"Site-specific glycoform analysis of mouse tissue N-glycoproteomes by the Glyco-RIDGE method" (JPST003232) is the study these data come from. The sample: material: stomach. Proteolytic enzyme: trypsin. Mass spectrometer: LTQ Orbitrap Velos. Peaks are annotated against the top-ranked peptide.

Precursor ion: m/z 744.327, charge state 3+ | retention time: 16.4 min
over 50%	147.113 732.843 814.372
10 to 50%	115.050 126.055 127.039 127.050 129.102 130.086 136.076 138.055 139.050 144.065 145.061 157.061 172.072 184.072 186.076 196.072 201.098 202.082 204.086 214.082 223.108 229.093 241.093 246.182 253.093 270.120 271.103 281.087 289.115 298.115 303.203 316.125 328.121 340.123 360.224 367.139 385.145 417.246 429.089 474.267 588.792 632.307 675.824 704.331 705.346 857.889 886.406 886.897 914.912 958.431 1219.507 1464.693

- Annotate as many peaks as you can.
  732.843 = y19++ | 814.372 = y20++ | 147.113 = y1 | 136.076 = immonium Y | 129.102 = y1-H2O | 914.912 = y23++ | 184.072 = int GGS-H2O | 130.086 = y1-NH3 | 202.082 = int GGS | 886.406 = y22++ | 704.331 = y18++ | 857.889 = y21++ | 958.431 = y24++ | 115.050 = b2 | 229.093 = b4 | 298.115 = b5-H2O | 145.061 = int GS | 172.072 = b3 | 385.145 = b6-H2O | 201.098 = a4 | 127.050 = int GS-H2O | 303.203 = y3 | 246.182 = y2 | 474.267 = y6 | 1464.693 = y19 | 360.224 = y4 | 289.115 = int GGSS | 632.307 = y16++ | 588.792 = y15++ | 316.125 = b5 | 417.246 = y5 | 675.824 = y17++

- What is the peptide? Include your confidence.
  GGGGSSGGSYGGSSGGGRGGSSSGGGGVK
Estimated probability: 0.99
Other possibilities: nothing close

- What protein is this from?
  Keratin, type II cytoskeletal 1 (Krt1, P04104), residues 590 to 618.

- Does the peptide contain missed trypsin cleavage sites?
  missed=1; after R18.

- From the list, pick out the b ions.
  b2, b3, b4 and b5.

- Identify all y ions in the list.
  y1, y2, y3, y4, y5, y6, y15, y16, y17, y18, y19, y20, y21, y22, y23 and y24.